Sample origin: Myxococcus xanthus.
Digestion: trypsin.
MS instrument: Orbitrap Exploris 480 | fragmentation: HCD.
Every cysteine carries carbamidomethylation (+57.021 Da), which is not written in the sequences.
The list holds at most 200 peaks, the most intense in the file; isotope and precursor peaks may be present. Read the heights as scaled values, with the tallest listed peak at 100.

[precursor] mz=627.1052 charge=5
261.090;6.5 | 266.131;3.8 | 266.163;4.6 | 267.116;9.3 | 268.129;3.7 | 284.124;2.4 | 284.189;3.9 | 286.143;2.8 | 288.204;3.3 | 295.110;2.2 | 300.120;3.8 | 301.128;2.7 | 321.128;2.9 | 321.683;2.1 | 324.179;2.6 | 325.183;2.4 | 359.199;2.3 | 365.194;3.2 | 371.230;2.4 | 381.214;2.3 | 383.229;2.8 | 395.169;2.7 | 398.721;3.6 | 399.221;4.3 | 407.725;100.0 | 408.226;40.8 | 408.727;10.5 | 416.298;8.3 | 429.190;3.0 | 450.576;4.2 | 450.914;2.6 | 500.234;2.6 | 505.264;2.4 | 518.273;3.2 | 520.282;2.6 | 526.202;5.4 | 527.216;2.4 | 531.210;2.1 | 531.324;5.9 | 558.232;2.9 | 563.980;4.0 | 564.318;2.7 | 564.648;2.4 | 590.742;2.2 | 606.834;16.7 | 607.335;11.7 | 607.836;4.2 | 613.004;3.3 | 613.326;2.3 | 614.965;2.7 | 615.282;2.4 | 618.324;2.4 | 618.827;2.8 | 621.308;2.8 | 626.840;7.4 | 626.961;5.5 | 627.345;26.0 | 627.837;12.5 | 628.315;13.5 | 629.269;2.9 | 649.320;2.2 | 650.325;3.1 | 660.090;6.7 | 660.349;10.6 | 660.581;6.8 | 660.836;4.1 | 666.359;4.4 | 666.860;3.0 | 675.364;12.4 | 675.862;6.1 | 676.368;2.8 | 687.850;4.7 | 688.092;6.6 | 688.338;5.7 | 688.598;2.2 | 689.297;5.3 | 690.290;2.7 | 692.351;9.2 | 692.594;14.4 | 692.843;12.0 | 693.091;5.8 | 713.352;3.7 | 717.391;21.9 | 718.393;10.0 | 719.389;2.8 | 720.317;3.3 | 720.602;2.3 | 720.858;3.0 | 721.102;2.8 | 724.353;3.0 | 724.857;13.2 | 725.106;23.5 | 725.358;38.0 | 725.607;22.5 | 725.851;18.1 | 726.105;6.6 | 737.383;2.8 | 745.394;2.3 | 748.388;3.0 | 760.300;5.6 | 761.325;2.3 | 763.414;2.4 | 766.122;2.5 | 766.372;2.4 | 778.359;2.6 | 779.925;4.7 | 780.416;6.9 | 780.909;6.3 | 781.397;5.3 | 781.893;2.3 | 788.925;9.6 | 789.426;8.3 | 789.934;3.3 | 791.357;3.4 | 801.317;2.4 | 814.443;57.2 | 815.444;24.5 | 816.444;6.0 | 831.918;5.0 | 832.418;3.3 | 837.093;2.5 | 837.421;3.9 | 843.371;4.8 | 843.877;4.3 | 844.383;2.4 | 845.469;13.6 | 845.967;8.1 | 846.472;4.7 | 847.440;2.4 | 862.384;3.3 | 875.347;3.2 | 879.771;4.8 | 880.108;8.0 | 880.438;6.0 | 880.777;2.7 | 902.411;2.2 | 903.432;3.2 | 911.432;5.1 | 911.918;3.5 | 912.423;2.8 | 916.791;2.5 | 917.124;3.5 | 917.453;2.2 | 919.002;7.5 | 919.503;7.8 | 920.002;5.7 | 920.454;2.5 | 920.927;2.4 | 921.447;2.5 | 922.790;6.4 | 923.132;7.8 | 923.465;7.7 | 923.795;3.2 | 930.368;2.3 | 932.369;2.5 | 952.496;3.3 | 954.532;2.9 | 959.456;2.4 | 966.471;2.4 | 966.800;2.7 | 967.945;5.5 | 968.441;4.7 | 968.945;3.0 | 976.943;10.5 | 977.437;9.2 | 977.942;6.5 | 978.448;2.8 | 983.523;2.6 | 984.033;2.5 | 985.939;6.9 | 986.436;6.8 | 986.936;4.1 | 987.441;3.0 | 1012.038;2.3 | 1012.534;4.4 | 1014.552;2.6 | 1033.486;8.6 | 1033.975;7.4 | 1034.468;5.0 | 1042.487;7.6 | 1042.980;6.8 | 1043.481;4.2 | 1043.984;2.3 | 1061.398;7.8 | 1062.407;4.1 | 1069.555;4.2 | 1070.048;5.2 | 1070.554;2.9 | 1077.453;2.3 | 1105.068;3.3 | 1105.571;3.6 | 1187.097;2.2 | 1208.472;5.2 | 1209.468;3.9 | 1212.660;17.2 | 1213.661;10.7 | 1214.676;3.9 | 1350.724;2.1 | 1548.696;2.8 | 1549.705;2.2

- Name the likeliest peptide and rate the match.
  1. AYMEGAHYAN[Deamidated]GEFIQVHPTSIPGEDKLR (strong)

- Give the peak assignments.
  288.204 is y(2), 416.298 is y(3), 531.324 is y(4), 266.163 is y(4)^2, 717.391 is y(6), 359.199 is y(6)^2, 814.443 is y(7), 407.725 is y(7)^2, 1014.552 is y(9), 1212.660 is y(11), 606.834 is y(11)^2, 675.364 is y(12)^2, 450.576 is y(12)^3, 788.925 is y(14)^2, 845.469 is y(15)^2, 563.980 is y(15)^3, 919.002 is y(16)^2, 613.004 is y(16)^3, 983.523 is y(17)^2, 1012.038 is y(18)^2, 1069.555 is y(19)^2, 1105.068 is y(20)^2, 837.093 is y(22)^3, 879.771 is y(24)^3, 922.790 is y(25)^3, 966.471 is y(26)^3, 760.300 is b(7), 321.683 is y(5)-18^2, 398.721 is y(7)-18^2, 666.359 is y(12)-18^2, 779.925 is y(14)-18^2, 780.416 is y(14)-17^2, 261.090 is internal ME, 267.116 is internal YM-28, 284.124 is internal PGE, 295.110 is internal YM, 301.128 is internal HY, 365.194 is internal QVH, 395.169 is internal EGAH, 399.221 is internal PTSI, 429.190 is internal GAHY, 408.226 is y(7)^2+i, 408.727 is y(7)^2+2i, 450.914 is y(12)^3+i, 564.318 is y(15)^3+i, 564.648 is y(15)^3+2i, 607.335 is y(11)^2+i, 607.836 is y(11)^2+2i, 666.860 is y(12)-18^2+i, 675.862 is y(12)^2+i, 676.368 is y(12)^2+2i, 718.393 is y(6)+i, 789.426 is y(14)^2+i, 789.934 is y(14)^2+2i, 815.444 is y(7)+i, 816.444 is y(7)+2i, 837.421 is y(22)^3+i, 845.967 is y(15)^2+i, 846.472 is y(15)^2+2i, 880.108 is y(24)^3+i, 880.438 is y(24)^3+2i, 880.777 is y(24)^3+3i, 919.503 is y(16)^2+i, 920.002 is y(16)^2+2i, 923.132 is y(25)^3+i, 923.465 is y(25)^3+2i, 923.795 is y(25)^3+3i, 966.800 is y(26)^3+i, 984.033 is y(17)^2+i, 1012.534 is y(18)^2+i, 1070.048 is y(19)^2+i, 1070.554 is y(19)^2+2i, 1105.571 is y(20)^2+i, 1213.661 is y(11)+i

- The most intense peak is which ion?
  The ion at m/z 407.725 is y(7)^2, corresponding to the last 7 residues (PGEDKLR), charge 2+.